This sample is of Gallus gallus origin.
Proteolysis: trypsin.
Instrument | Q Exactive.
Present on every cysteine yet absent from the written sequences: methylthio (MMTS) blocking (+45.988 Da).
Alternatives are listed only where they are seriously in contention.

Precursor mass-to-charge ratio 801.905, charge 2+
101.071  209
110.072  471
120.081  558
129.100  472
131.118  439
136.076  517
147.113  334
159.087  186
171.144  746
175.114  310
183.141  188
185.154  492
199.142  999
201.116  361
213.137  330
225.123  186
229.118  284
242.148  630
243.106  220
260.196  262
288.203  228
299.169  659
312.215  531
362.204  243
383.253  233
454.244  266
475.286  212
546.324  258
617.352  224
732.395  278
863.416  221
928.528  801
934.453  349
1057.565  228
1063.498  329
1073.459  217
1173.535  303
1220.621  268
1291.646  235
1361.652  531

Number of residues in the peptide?
Peptide length = 14 residues.

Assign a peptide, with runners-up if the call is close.
LQGLQEAMDELDLK [99%]

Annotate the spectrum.
101.071 (Q immonium); 147.113 (y1); 225.123 (b2-NH3); 242.148 (b2); 260.196 (y2); 299.169 (b3); 617.352 (y5); 863.416 (y7); 934.453 (y8); 1063.498 (y9); 1173.535 (y10-H2O); 1361.652 (y12)

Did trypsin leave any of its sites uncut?
None present.